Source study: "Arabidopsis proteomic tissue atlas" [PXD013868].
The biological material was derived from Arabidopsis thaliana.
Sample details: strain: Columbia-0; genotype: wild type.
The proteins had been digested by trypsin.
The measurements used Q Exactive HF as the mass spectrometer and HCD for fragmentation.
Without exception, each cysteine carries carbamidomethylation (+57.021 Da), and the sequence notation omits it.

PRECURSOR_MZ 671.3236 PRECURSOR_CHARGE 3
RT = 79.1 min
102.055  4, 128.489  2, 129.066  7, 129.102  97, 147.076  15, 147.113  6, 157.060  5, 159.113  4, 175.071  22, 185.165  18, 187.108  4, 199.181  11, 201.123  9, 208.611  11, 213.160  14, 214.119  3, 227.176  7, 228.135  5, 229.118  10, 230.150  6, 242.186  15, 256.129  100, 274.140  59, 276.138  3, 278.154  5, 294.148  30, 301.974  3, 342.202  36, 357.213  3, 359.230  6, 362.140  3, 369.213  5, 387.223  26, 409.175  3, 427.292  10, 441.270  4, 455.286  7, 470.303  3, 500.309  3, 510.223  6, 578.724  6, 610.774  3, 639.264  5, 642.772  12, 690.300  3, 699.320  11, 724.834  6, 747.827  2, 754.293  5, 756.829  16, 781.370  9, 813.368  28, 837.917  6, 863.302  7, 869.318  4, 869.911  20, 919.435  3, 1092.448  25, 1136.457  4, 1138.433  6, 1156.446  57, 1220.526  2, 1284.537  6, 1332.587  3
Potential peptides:
  SSVLIDIKPW(kyn)DDETDM(ox)K: 90%
Molecular formula: C86H138N20O33S
Calculated mass: 2010.9456 Da
Order not shown by the fragments: P9-W10
Fragment annotation:
m/z 147.113: y1
m/z 294.148: y2
m/z 409.175: y3
m/z 510.223: y4
m/z 639.264: y5
m/z 754.293: y6
m/z 869.318: y7
m/z 1156.446: y9
m/z 578.724: y9(2+)
m/z 1284.537: y10
m/z 642.772: y10(2+)
m/z 699.320: y11(2+)
m/z 756.829: y12(2+)
m/z 813.368: y13(2+)
m/z 869.911: y14(2+)
m/z 175.071: b2
m/z 274.140: b3
m/z 387.223: b4
m/z 500.309: b5
m/z 129.102: y1-H2O
m/z 230.150: y2-CH4SO
m/z 276.138: y2-H2O
m/z 1092.448: y9-CH4SO
m/z 1138.433: y9-H2O
m/z 610.774: y10-CH4SO(2+)
m/z 724.834: y12-CH4SO(2+)
m/z 747.827: y12-H2O(2+)
m/z 781.370: y13-CH4SO(2+)
m/z 837.917: y14-CH4SO(2+)
m/z 157.060: b2-H2O
m/z 256.129: b3-H2O
m/z 369.213: b4-H2O
m/z 147.076: a2
m/z 359.230: a4
m/z 159.113: internal SV-CO
m/z 185.165: internal VL-CO
m/z 187.108: internal SV
m/z 199.181: internal LI-CO
m/z 201.123: internal ID-CO
m/z 213.160: internal VL
m/z 227.176: internal LI
m/z 229.118: internal ID
m/z 242.186: internal IK
m/z 342.202: internal LID
m/z 357.213: internal DIK
m/z 441.270: internal VLID
m/z 455.286: internal LIDI
m/z 102.055: E immonium